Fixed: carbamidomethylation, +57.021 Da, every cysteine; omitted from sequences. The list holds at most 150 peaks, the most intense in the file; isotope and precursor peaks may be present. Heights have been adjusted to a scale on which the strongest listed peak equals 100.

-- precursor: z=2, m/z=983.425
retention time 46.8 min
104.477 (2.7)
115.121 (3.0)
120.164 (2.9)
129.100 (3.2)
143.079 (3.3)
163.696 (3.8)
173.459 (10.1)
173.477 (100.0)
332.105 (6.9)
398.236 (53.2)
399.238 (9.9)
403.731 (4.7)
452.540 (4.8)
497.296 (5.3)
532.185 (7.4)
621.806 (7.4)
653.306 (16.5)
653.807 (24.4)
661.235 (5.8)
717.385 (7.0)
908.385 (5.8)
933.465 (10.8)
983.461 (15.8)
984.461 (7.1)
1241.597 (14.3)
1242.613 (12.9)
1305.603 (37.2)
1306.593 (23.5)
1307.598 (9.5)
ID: EASDEEPM[Oxidation]QTDGYVPGPK
Est. probability: 90%
Close rivals: none in contention
Modified residues: oxidation on M8
Monoisotopic mass: 1964.8310 Da
Share of listed intensity explained: 43%
Backbone bonds with an ion: 5 of 17
Order not fixed by the main ion series: E1-E5, P7-Q9, T10-D11, G12-V14, P15-K18
Annotated peaks:
  398.236 y4
  717.385 y7
  933.465 y9
  1305.603 y12
  653.306 y12++
  532.185 b5
  661.235 b6
  129.100 y1-H2O
  332.105 int(SDE)
  399.238 y4 isotope
  653.807 y12++ isotope

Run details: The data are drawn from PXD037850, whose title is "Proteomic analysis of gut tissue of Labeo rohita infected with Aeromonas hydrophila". The sample derives from Labeo rohita. Sample conditions: material: intestine tissue; treatment: vehicle (PBS injection); time: 48 hours post infection. Protease for the digest: trypsin. Tandem mass spectra were obtained on Orbitrap Fusion by means of HCD fragmentation.